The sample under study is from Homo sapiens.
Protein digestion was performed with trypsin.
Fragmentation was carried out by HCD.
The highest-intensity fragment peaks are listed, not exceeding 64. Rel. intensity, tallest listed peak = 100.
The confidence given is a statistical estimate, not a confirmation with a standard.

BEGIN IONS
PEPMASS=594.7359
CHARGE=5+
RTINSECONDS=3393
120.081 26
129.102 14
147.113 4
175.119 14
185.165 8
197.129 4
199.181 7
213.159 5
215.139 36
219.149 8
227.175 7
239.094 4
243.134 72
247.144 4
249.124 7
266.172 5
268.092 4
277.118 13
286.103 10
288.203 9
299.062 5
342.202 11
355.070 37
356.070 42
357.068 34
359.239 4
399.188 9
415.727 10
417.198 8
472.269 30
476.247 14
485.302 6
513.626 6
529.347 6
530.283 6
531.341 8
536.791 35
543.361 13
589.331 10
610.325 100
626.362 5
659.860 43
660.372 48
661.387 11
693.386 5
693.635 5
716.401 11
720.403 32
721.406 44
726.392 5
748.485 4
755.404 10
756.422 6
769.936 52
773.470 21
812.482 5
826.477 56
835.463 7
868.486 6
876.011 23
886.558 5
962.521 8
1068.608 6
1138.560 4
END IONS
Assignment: AKVEERVRQLTEVLVFELSPDRSLR - good
Modifications: none | Monoisotopic mass: 2968.6458 Da | Precursor error: -0.9 ppm | Explained intensity: 59% | Bond coverage: 10 of 24
Identified fragments:
y1 +R	175.119
y2 +L	288.203
y4 +RS	531.341
y4++	266.172
y7++ +SPD	415.727
y8++ +L	472.269
y9++ +E	536.791
y10++ +F	610.325
y11++ +V	659.860
y12++ +L	716.401
b12++	720.403
b13++ +V	769.936
b13+++	513.626
b14++ +L	826.477
b15++ +V	876.011
y6-NH3	726.392
int(VL-CO)	185.165
int(LT-H2O)	197.129
int(VL)	213.159
int(LT)	215.139
int(VF-CO)	219.149
int(EL)	243.134
int(VF)	247.144
int(FE-CO)	249.124
int(FE)	277.118
int(EVL)	342.202
imm. F	120.081